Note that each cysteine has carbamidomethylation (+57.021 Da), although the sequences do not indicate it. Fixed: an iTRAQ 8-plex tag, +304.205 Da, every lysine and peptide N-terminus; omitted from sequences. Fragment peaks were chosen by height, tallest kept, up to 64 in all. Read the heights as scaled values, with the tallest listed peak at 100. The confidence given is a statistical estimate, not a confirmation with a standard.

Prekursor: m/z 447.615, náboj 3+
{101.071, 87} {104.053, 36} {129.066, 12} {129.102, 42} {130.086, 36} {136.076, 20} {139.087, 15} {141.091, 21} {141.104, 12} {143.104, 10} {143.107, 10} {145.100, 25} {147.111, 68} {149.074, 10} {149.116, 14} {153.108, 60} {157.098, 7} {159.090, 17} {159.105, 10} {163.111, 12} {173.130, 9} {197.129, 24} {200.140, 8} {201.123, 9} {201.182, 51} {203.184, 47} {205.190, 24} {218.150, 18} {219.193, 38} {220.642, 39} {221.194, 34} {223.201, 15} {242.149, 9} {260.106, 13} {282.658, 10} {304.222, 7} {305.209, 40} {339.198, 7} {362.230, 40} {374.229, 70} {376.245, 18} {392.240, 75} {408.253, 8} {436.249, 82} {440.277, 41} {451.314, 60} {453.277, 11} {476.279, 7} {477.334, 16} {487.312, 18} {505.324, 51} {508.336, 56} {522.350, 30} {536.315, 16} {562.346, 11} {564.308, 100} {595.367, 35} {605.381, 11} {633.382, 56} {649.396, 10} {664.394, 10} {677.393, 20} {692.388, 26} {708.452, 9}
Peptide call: SLQLSGK
Probability: 0.99
Modified residues: only the fixed ones
Elemental formula: C45[13C]14H105N15[15N]2O17
Share of listed intensity explained: 28%
Bond coverage: 6 of 6
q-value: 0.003
Precursor neutral mass: 1339.823 Da
Residues the ladder does not order: none
Annotation:
101.071	Imm-Q
305.209	cleaved tag
392.240	b1
451.314	y1
477.334	a2
487.312	b2-H2O
505.324	b2
508.336	y2
595.367	y3
605.381	a3
633.382	b3
708.452	y4

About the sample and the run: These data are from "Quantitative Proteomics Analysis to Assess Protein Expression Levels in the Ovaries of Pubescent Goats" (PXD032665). Derived from Capra hircus. The sample: strain: Anhui white goat; material: ovary; itraq mix: prepubertal and pubertal ovaries. Proteolytic enzyme: trypsin. Measurements were performed with Q Exactive HF as the instrument.